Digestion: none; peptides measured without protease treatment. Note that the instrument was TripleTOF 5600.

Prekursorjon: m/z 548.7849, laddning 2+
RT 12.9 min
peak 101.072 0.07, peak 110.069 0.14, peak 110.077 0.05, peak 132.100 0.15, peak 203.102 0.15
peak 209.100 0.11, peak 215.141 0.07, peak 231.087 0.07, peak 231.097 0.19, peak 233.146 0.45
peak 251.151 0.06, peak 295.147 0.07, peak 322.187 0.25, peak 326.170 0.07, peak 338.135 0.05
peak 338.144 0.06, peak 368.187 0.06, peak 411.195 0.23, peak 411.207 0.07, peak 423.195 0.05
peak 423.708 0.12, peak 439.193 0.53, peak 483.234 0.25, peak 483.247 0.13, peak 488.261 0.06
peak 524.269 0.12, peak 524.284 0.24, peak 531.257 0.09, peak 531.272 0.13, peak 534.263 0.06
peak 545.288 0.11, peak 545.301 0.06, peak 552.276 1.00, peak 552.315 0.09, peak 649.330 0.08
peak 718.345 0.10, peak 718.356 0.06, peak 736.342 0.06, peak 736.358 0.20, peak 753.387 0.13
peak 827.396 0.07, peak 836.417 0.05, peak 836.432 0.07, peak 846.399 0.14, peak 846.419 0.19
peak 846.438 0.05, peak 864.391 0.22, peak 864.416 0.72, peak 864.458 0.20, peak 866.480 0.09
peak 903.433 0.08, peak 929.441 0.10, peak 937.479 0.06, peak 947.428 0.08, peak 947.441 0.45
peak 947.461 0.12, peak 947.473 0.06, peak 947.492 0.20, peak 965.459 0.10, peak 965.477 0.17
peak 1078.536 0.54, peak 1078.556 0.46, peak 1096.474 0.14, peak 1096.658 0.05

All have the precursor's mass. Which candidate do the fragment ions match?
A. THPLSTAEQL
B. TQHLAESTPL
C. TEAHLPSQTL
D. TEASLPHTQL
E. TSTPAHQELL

Answer: C
Ion matches (b and y): 3 for A, 3 for B, 12 for C, 6 for D and 3 for E.

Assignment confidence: 99%
Peak labels: imm. Q = 101.072; imm. H = 110.069; y1 = 132.100; a2 = 203.102; y2-H2O = 215.141; b2 = 231.097; y2 = 233.146; internal-HL = 251.151; internal-AHL = 322.187; internal-EAH = 338.144; a4 = 411.195; b8-H2O++ = 423.708; b4 = 439.193; b9++ = 483.234; a5 = 524.284; b5-H2O = 534.263; y5 = 545.288; b5 = 552.276; b6 = 649.330; b7-H2O = 718.356; b7 = 736.358; a8 = 836.417; b8-H2O = 846.419; b8 = 864.416; y8 = 866.480; b9-H2O = 947.461; b9 = 965.477